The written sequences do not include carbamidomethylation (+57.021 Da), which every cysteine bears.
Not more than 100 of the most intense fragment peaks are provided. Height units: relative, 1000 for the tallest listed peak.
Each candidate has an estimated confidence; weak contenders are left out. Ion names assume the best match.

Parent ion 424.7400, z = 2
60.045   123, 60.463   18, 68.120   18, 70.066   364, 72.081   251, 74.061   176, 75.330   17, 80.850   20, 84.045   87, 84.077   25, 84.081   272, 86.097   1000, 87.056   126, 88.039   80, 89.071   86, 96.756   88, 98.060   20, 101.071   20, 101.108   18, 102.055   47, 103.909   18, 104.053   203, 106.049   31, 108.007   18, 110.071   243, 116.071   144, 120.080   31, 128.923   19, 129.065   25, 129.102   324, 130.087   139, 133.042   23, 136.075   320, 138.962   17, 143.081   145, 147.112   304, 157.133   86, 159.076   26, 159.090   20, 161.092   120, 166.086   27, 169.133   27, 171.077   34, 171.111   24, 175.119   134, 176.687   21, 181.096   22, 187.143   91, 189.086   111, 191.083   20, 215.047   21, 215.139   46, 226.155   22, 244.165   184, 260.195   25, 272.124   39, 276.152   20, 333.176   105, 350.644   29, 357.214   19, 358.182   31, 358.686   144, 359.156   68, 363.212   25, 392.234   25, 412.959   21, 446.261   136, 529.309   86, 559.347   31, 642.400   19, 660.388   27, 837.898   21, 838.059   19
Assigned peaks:
147.112 y1
276.152 y2
333.176 y3
446.261 y4
559.347 y5
660.388 y6
189.086 b2
129.102 y1-H2O
130.087 y1-NH3
171.077 b2-H2O
272.124 b3-H2O
60.045 a1
161.092 a2
74.061 imm T
84.045 imm E-H2O
84.081 imm K-NH3
86.097 imm L/I
101.108 imm K
102.055 imm E
Suggested sequence: STTIIGEK
Estimated probability: 99%
Mods: none; Formula: C36H65N9O14; Theoretical neutral mass: 847.4651 Da; Precursor error: +0.4 ppm; Protein: Uncharacterized protein (TRIADDRAFT_21436, B3RNB7); Residues: 888-895; Measured neutral mass: 847.465 Da

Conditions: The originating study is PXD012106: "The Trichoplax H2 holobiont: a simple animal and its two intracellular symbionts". The sample under study is from Trichoplax sp. H2. Sample details: material: whole animals. Proteins were proteolysed with trypsin. Spectra were acquired by HCD fragmentation; the instrument was Q Exactive.